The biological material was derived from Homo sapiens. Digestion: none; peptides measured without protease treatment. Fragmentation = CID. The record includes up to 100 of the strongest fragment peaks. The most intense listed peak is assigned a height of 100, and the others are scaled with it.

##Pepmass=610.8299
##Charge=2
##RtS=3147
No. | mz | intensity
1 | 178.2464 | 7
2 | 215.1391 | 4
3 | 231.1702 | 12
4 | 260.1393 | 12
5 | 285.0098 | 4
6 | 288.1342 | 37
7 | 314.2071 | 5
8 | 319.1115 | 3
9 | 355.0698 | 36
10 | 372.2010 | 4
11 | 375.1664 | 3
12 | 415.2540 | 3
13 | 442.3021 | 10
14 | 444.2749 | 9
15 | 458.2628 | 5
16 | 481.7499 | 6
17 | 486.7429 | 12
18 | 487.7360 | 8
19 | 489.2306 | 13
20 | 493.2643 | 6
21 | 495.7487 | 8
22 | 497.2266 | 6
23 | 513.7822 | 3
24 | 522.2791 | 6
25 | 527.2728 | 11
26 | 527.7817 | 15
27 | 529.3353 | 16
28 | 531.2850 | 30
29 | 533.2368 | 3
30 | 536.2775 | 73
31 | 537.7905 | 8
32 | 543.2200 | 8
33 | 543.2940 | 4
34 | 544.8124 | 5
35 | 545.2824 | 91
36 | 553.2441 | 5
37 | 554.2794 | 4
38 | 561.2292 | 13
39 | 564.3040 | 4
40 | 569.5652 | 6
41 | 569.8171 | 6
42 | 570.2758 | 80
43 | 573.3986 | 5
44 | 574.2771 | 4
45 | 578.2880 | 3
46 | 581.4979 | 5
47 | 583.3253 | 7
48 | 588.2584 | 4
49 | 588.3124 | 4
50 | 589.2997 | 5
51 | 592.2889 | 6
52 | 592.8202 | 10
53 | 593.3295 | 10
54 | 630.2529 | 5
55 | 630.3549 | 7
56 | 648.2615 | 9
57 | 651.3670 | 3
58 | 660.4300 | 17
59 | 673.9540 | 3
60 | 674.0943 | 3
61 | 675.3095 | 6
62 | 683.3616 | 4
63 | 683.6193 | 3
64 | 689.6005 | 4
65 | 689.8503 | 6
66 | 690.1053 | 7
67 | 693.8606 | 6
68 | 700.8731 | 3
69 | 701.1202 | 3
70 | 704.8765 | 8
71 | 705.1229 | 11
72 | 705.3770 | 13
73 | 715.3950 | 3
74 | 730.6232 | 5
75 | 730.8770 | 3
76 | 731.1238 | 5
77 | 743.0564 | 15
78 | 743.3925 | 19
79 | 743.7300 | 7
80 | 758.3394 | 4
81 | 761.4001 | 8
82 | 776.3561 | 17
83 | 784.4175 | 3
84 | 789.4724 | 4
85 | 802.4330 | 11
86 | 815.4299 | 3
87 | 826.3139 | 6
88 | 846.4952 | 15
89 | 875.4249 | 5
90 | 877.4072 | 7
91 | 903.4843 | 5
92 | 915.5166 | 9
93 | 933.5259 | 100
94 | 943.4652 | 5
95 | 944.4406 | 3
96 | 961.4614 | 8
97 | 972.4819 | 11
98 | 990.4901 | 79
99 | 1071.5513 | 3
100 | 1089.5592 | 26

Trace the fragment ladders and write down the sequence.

Precursor m/z 610.8299 at 2+ works out to 1219.645 Da neutral mass.

y ions, from the C-terminus, starting at water plus a proton (19.018):
y2 231.1702: +212.1524 = a gap that may be L/I + V (this step gives no order)
y? 573.3986: +342.2284 = unidentified residues
y? 660.4300: +87.0314 = S
y? 789.4724: +129.0424 = E
y? 846.4952: +57.0228 = G
y? 933.5259: +87.0307 = S
Spacing between the final y ion and MH+: 287.13 = a gap that may be M + R, or T + W (this step gives no order)

b ions, from the N-terminus, starting at a proton (1.007):
b2 288.1342: +287.1269 = a gap that may be M + R, or T + W (this step gives no order)
b3 375.1664: +87.0322 = S
b? 561.2292: +186.0628 = a gap that may be W, or A + D, or E + G (this step gives no order)
b? 648.2615: +87.0323 = S
b? 776.3561: +128.0946 = K
b? 877.4072: +101.0511 = T
b? 990.4901: +113.0829 = L/I
b? 1089.5592: +99.0691 = V
Gap from the last b ion to MH+ - H2O: 113.08 = L/I

Partial sequence: <287.1269>SGESKTLVL. L is written for L/I.

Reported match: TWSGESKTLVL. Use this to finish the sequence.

287.1269 = TW (calculated 287.127)
The whole peptide comes to 1219.645 Da, against 1219.645 measured.

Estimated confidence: 0.99
Peaks accounted for: 231.17 -> y2; 573.40 -> y5; 660.43 -> y6; 789.47 -> y7; 846.50 -> y8; 933.53 -> y9; 288.13 -> b2; 375.17 -> b3; 561.23 -> b5; 648.26 -> b6; 776.36 -> b7; 877.41 -> b8; 990.49 -> b9; 495.75 -> b9(2+); 1089.56 -> b10; 545.28 -> b10(2+); 915.52 -> y9-H2O; 458.26 -> y9-H2O(2+); 543.22 -> b5-H2O; 630.25 -> b6-H2O; 972.48 -> b9-H2O; 486.74 -> b9-H2O(2+); 1071.55 -> b10-H2O; 536.28 -> b10-H2O(2+); 260.14 -> a2; 533.24 -> a5; 215.14 -> internal TL; 314.21 -> internal TLV; 442.30 -> internal KTLV